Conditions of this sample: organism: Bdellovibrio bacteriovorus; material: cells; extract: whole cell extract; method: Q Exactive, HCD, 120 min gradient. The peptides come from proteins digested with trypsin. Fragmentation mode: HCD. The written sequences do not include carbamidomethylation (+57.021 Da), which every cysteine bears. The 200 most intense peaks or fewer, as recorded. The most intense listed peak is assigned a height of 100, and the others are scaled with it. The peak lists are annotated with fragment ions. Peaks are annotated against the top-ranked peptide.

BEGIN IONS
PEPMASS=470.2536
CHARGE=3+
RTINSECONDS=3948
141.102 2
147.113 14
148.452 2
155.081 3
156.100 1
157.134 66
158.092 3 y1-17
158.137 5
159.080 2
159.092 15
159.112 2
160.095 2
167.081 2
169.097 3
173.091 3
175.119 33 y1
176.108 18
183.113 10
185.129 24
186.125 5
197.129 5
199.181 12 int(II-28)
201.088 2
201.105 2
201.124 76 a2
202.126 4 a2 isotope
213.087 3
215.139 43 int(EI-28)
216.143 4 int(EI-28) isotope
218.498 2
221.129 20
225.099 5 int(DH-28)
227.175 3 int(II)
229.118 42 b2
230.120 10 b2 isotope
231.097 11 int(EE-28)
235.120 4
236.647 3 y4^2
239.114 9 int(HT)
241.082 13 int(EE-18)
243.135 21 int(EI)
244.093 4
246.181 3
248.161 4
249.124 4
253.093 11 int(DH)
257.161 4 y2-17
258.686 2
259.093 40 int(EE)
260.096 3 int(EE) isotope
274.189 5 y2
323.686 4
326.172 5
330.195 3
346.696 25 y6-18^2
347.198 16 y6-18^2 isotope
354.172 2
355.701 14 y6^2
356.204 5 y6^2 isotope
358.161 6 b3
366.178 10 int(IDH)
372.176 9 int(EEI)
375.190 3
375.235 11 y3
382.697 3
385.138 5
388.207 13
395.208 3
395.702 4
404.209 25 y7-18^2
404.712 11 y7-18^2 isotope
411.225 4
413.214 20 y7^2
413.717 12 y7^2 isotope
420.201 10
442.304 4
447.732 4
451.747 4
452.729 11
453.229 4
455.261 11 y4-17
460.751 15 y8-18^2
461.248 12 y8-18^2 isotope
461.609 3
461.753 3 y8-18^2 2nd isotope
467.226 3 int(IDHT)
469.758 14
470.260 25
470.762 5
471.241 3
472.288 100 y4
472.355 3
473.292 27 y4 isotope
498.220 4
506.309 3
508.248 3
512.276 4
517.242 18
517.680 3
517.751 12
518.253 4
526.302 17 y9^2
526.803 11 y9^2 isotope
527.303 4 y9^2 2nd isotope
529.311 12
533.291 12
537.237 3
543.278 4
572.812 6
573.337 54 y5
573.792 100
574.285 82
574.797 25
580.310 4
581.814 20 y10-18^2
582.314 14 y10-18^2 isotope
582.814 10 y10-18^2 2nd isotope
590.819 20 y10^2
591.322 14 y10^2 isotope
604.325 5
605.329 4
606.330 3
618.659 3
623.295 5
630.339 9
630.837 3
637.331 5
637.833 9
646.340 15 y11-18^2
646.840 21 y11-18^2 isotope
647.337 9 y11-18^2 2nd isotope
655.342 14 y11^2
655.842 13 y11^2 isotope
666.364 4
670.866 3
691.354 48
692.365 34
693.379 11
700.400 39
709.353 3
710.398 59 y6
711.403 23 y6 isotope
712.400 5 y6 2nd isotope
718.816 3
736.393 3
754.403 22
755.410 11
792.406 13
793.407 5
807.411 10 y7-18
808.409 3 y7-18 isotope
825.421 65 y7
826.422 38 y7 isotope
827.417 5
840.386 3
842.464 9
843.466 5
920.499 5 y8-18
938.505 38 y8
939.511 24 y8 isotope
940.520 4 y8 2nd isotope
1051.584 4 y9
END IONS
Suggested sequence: VEEIIDHTPTVR
Confidence in the match: firm
Molecular formula: C61H101N17O21
Precursor mass error: +2.3 ppm
Intensity explained: 56%
Bonds covered: 11 of 11
Species: Bdellovibrio bacteriovorus
Neutral mass: 1407.739 Da